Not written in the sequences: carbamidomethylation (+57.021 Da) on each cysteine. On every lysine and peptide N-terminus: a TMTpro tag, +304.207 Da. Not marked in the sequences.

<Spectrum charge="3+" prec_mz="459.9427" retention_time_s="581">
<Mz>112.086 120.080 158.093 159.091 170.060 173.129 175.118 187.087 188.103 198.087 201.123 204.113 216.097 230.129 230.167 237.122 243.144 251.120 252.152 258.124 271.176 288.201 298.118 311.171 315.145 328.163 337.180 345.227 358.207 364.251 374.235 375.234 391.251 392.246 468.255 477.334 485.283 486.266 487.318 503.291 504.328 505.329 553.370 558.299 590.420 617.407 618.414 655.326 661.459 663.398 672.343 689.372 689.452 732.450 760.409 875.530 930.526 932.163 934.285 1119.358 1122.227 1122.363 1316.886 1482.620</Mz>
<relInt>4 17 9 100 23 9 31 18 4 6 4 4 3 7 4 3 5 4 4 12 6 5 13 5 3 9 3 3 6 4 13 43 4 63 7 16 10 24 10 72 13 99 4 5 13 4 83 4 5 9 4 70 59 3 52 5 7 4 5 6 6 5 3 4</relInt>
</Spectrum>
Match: SLLAWQSLR
Confidence: 0.99
Modified residues: only the fixed ones
Share of listed intensity explained: 80%
Bonds covered: 8 of 8
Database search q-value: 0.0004
From protein: Plectin (PLEC, Q15149)
Protein positions: 1029-1037
Explained peaks: 159.091 is imm W, 505.329 is b2, 618.414 is b3, 503.291 is y4, 689.372 is y5, 392.246 is b1, 689.452 is b4, 760.409 is y6, 375.234 is y3, 175.118 is y1, 486.266 is y4-17, 477.334 is a2, 590.420 is a3, 258.124 is int(AW), 487.318 is b2-18, 485.283 is y4-18, 158.093 is y1-17, 173.129 is int(SL-28), 230.129 is int(AW-28), 271.176 is y2-17, 198.087 is int(QS-18), 358.207 is y3-17, 661.459 is a4, 875.530 is b5, 288.201 is y2, 243.144 is y4-18^2, 188.103 is int(QS-28), 252.152 is y4^2, 672.343 is y5-17, 364.251 is a1, 112.086 is imm R-17, 201.123 is int(SL), 216.097 is int(QS), 315.145 is int(WQ)

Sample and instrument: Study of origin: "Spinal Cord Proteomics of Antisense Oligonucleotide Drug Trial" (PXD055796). The origin of the sample is Homo sapiens. The sample: run type: fraction series; material: spinal cord tissue; extract: high-pH reversed-phase peptide fraction; fraction: 28. The sample was digested using trypsin. Mass spectrometer: Orbitrap Astral. Fragmentation method: HCD.